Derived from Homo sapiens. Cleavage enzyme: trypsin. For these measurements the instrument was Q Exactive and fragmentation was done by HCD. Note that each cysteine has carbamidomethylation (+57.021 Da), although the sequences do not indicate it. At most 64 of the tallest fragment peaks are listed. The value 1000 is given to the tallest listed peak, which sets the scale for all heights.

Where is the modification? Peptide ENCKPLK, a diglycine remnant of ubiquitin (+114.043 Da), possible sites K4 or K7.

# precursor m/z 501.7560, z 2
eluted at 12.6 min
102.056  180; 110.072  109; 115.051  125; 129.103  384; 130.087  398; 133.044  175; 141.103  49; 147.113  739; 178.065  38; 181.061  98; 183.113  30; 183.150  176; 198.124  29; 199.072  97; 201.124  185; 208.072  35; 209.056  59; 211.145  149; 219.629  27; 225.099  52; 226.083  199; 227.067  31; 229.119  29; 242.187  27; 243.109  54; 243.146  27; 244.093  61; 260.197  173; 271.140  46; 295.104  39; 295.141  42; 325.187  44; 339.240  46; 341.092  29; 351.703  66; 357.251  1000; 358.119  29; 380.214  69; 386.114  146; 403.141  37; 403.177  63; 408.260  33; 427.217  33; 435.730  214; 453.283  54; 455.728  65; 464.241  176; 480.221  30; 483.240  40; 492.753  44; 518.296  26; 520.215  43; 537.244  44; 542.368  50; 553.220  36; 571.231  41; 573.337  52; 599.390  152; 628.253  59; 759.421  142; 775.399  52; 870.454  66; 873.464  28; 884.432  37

Site assignment: K4 (ENCK(gg)PLK). Evidence: y1 at 147.113, y2 at 260.197 and y3 at 357.251. Fits K4. Does not fit K7.

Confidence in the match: very high, 99%
Explained peaks:
102.06: a1
129.10: y1-H2O
130.09: y1-NH3
133.04: imm. C(cam)
147.11: y1
183.15: internal-PL-CO
211.15: internal-PL
226.08: b2-H2O
227.07: b2-NH3
242.19: y2-H2O
244.09: b2
260.20: y2
339.24: y3-H2O
357.25: y3
380.21: y5^2+
386.11: b3-H2O
403.18: internal-CK(gg)
453.28: internal-K(gg)PL
492.75: p-H2O^2+
599.39: y4
628.25: b4-H2O
759.42: y5
873.46: y6